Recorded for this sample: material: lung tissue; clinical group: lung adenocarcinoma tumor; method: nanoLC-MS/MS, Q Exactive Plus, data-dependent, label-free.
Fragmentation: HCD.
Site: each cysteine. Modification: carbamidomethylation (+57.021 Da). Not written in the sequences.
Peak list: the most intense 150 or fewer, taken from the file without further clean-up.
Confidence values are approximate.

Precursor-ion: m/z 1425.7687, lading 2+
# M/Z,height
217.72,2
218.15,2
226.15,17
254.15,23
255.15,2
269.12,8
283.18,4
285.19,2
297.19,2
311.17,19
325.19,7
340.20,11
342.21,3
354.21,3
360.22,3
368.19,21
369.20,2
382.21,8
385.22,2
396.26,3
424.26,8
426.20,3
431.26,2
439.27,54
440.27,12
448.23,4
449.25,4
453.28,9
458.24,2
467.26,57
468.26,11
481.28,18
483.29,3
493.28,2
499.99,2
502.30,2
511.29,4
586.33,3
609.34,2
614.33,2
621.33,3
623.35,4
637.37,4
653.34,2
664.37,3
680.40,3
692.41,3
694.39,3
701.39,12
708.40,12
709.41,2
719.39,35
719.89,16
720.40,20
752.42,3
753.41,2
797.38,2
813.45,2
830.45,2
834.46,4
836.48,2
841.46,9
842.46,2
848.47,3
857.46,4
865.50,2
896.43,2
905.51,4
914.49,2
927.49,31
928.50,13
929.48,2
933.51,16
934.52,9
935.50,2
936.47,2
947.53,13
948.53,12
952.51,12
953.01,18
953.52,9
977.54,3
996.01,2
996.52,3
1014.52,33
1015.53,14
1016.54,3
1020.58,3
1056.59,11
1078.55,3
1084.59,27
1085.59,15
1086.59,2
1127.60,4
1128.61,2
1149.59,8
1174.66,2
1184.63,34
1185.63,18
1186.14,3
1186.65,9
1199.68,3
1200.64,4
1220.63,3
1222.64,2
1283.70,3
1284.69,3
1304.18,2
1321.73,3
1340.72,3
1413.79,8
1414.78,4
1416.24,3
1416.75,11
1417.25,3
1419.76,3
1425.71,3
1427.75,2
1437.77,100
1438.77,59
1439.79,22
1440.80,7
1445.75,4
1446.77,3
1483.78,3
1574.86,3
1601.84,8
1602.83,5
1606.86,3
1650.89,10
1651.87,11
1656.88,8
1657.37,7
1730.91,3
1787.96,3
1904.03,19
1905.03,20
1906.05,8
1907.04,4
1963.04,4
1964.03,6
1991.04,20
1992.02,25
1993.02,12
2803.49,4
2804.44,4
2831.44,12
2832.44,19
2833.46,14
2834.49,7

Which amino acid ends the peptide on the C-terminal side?
Lysine, written K.

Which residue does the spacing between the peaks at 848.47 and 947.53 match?
The observed gap, 99.06, agrees with the residue mass of valine (V), 99.07.

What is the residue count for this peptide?
Number of residues: 34.

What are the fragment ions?
218.15 [y2] | 360.22 [y4] | 431.26 [y5] | 502.30 [y6] | 701.39 [y8] | 830.45 [y9] | 927.49 [y10] | 1014.52 [y11] | 1127.60 [y12] | 1184.63 [y13] | 1283.70 [y14] | 1340.72 [y15] | 1437.77 [y16] | 1650.89 [y19] | 1904.03 [y22] | 952.51 [y22^2] | 254.15 [b3] | 325.19 [b4] | 382.21 [b5] | 481.28 [b6] | 848.47 [b11] | 947.53 [b12] | 1413.79 [b18] | 342.21 [y4-H2O] | 1419.76 [y16-H2O] | 226.15 [a3] | 297.19 [a4] | 354.21 [a5] | 453.28 [a6] | 311.17 [int. GVPG] | 368.19 [int. PGVGG] | 424.26 [int. PGVGI] | 426.20 [int. PEAQ] | 467.26 [int. PGVGGV] | 511.29 [int. PGVGIS] | 255.15 [b3 13C] | 369.20 [int. PGVGG 13C] | 468.26 [int. PGVGGV 13C] | 928.50 [y10 13C] | 948.53 [b12 13C] | 953.01 [y22^2 13C] | 953.52 [y22^2 13C2] | 1015.53 [y11 13C] | 1016.54 [y11 13C2] | 1128.61 [y12 13C] | 1185.63 [y13 13C] | 1438.77 [y16 13C] | 1439.79 [y16 13C2] | 1440.80 [y16 13C3] | 1905.03 [y22 13C] | 1906.05 [y22 13C2] | 1907.04 [y22 13C3]

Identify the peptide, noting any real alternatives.
PGVAGVPGVGGVPGVGGVPGVGISPEAQAAAAAK
Confidence: fairly high

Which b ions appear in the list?
b3, b4, b5, b6, b11, b12 and b18.

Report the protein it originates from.
Elastin (ELN, P15502), residues 415 to 448.

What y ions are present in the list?
y2, y4, y5, y6, y8, y9, y10, y11, y12, y13, y14, y15, y16, y19 and y22.

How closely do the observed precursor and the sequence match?
Referenced to the computed m/z of 1425.7772, the error is -6.0 ppm.